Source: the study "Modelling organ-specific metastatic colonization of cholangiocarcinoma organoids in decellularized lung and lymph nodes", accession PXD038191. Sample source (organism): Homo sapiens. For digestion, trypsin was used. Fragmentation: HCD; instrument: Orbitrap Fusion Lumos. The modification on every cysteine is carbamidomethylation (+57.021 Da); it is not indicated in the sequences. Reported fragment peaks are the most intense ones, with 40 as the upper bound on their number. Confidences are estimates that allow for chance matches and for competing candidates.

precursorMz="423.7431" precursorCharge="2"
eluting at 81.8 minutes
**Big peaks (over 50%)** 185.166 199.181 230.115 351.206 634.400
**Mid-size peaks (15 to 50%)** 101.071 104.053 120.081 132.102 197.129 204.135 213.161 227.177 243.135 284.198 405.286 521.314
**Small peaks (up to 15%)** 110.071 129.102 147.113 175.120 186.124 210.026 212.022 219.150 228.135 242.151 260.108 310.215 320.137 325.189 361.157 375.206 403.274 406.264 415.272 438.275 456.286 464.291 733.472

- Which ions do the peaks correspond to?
  101.071: Imm-Q, 104.053: Imm-M, 132.102: y1, 199.181: a2, 227.177: b2, 242.151: y2-H2O, 243.135: y2-NH3, 310.215: b3-H2O, 438.275: b4-H2O, 456.286: b4

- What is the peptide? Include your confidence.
  LITQMQL
Reliability: fairly confident

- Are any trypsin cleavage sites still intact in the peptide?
  None were missed.